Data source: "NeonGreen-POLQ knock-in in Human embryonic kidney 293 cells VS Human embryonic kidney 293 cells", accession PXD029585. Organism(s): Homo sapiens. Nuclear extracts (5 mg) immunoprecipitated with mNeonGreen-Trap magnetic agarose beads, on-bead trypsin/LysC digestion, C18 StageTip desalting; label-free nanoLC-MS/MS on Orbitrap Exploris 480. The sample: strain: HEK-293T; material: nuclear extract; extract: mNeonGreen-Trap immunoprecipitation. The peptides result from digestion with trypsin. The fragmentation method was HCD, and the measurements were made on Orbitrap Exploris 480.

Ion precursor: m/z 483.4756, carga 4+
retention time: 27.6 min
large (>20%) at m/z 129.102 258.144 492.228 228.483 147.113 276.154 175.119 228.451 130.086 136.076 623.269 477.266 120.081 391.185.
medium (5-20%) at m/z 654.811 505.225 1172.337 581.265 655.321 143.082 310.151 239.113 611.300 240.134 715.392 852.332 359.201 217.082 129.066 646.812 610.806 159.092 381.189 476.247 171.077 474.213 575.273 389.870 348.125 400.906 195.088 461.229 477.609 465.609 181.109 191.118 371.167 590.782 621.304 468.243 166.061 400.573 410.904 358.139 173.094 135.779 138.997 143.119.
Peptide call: AATHAEKELQNDMTDEK (99%)
Modifications: none
Error: -0.3 ppm
Intensity explained: 46%
Backbone bonds with an ion: 10 of 16
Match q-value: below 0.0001
Organism: Homo sapiens
Observed mass: 1929.873 Da
Assignments: y1-H2O = 129.10; y1-NH3 = 130.09; b2 = 143.08; y1 = 147.11; y2-H2O = 258.14; y2 = 276.15; int. ATH = 310.15; b4 = 381.19; y3 = 391.19; y4-H2O = 474.21; b9++ = 476.25; y4 = 492.23; b6 = 581.27; y5 = 623.27; b12++ = 654.81; y7 = 852.33